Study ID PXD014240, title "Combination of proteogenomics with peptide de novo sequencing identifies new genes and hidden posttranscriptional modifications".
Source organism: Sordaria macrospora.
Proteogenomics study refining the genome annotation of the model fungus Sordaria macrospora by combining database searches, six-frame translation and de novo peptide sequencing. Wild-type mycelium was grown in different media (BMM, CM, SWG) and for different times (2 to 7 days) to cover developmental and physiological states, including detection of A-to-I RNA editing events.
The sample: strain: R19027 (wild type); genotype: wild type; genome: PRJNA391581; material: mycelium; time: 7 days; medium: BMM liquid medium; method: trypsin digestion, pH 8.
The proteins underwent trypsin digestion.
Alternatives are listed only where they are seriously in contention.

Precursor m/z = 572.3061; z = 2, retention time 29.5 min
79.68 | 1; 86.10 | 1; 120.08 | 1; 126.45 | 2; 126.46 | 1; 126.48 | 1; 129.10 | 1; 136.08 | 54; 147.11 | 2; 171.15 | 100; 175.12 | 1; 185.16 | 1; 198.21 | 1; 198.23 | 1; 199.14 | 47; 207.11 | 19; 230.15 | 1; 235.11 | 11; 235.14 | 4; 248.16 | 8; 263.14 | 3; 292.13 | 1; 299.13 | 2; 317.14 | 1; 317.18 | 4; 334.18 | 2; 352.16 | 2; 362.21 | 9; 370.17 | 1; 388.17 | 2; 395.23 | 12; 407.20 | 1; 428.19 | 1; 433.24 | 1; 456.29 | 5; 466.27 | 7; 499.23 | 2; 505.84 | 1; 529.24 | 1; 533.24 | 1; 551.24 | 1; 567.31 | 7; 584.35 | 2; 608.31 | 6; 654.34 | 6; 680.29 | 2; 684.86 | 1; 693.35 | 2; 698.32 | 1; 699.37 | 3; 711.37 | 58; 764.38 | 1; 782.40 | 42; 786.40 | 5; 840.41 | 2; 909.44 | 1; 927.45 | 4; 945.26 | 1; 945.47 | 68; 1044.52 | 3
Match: VVYAGSTAFTK 0.99
Mods: none; Calculated monoisotopic mass: 1142.5972 Da; Backbone bonds with an ion: 9 of 10; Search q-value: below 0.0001; From protein: Uncharacterized protein (SMACR_04420, A0A8S8ZRA8); Taxon: Sordaria macrospora; Residues the ladder does not order: none
Ion assignments: 147.11 -> y1 +K, 248.16 -> y2 +T, 395.23 -> y3 +F, 466.27 -> y4 +A, 567.31 -> y5 +T, 654.34 -> y6 +S, 711.37 -> y7 +G, 782.40 -> y8 +A, 945.47 -> y9 +Y, 199.14 -> b2 +VV, 362.21 -> b3 +Y, 433.24 -> b4 +A, 129.10 -> y1-H2O, 230.15 -> y2-H2O, 693.35 -> y7-H2O, 927.45 -> y9-H2O, 171.15 -> a2, 207.11 -> internal YA-CO, 235.11 -> internal YA, 235.14 -> internal VY-CO, 263.14 -> internal VY, 292.13 -> internal YAG, 317.14 -> internal AGST, 334.18 -> internal VYA, 120.08 -> imm(F), 136.08 -> imm(Y)